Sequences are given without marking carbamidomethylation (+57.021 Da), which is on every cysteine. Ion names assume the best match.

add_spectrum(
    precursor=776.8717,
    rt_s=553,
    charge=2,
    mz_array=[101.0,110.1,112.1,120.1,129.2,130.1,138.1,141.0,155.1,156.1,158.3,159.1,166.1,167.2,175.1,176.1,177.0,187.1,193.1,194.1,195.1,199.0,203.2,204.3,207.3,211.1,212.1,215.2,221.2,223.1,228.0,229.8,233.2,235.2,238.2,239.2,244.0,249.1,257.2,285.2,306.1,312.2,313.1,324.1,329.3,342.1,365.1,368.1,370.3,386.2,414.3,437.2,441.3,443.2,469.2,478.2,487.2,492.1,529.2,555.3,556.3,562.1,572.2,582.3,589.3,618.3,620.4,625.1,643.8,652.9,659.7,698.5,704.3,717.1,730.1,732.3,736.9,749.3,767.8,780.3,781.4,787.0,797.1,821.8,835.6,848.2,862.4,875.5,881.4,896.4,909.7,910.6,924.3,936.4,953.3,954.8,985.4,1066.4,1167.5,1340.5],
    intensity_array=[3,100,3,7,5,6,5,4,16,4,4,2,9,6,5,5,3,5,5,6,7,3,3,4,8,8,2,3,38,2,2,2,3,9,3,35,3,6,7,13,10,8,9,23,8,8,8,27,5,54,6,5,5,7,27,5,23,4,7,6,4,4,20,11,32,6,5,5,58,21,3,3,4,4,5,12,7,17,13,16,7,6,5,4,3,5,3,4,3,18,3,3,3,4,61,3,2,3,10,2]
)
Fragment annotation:
175.1: y1 +R
589.3: y5
749.3: y6 +C
896.4: y7 +F
953.3: y8 +G
1066.4: y9 +I
1167.5: y10 +T
652.9: y11²⁺ +H
249.1: b2 +TF
386.2: b3 +H
487.2: b4 +T
312.2: y3-NH3
732.3: y6-NH3
643.8: y11-H2O²⁺
368.1: b3-H2O
469.2: b4-H2O
582.3: b5-H2O
221.2: a2
329.3: y3 or b6²⁺
572.2: a5 or y5-NH3
767.8: p-H2O²⁺
110.1: imm H
120.1: imm F
Proposed sequence: TFHTIGFCPYGPR, probability 99%
Error: -0.3 ppm
Bonds covered: 8 of 12

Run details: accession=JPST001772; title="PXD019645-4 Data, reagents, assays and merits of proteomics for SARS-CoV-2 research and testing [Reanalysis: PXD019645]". Digestion enzyme: trypsin. Measurements were performed with Orbitrap Fusion Lumos as the instrument. Fragment masses are of low resolution, good to about 0.5 m/z.